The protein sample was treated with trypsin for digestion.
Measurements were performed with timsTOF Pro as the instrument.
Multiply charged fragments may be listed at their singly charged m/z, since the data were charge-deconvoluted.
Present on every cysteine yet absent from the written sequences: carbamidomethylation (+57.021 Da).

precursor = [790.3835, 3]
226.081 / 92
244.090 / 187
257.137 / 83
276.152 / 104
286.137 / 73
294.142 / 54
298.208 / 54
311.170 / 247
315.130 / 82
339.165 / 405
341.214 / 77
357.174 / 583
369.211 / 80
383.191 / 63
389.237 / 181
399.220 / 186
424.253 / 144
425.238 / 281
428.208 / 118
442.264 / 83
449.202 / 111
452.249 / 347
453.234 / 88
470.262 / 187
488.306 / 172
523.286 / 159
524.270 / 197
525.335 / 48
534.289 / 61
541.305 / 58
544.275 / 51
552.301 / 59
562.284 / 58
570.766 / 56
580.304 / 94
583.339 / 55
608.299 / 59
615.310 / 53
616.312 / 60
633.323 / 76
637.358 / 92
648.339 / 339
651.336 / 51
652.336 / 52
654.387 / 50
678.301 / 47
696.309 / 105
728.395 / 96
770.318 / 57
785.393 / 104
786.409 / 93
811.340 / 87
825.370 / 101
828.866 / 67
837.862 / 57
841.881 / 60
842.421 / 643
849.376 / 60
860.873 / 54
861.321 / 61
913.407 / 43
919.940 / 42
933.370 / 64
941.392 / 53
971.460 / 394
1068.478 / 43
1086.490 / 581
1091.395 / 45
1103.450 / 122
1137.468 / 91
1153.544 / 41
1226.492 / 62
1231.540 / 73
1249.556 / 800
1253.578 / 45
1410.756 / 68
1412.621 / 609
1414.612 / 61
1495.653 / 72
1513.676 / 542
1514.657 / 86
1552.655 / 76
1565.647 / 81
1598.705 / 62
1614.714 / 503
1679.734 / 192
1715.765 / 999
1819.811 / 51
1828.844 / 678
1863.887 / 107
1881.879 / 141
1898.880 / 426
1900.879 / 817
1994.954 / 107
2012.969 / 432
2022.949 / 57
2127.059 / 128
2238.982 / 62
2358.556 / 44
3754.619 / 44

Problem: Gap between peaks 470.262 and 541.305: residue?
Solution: Measured gap 71.043 versus residue mass 71.037: a match to alanine (A).

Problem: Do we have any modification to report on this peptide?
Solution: Yes, the peptide bears deamidation on N12.

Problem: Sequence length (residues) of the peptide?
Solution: Its length is 20 residues.

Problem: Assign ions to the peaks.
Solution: 276.152 y2 +EK, 389.237 y3 +L, 488.306 y4 +V, 648.339 y5 +C, 785.393 y6 +H, 842.421 y7 +G, 971.460 y8 +E, 1086.490 y9 +N(+0.98), 1249.556 y10 +Y, 1412.621 y11 +Y, 1513.676 y12 +T, 1614.714 y13 +T, 1715.765 y14 +T, 1828.844 y15 +L, 2012.969 y17 +LA, 244.090 b2 +EN, 357.174 b3 +L, 470.262 b4 +L, 541.305 b5 +A, 654.387 b6 +L, 1068.478 y9-H2O, 1231.540 y10-H2O, 1495.653 y12-H2O, 849.376 y14-H2O^2, 1881.879 y16-H2O, 1994.954 y17-H2O, 226.081 b2-H2O, 339.165 b3-H2O, 452.249 b4-H2O, 453.234 b4-NH3, 523.286 b5-H2O, 524.270 b5-NH3, 637.358 b6-NH3, 442.264 a4

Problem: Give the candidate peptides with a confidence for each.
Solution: ENLLALTTTYYN(+0.98)EGHCVLEK (prob. 99%)

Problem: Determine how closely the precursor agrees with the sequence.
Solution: A theoretical m/z of 790.3825 puts the error at +1.3 ppm.

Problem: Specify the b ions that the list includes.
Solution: b2, b3, b4, b5 and b6.

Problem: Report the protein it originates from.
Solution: Epididymal-specific lipocalin-5 (Lcn5, A2AJB7), residues 74 to 93.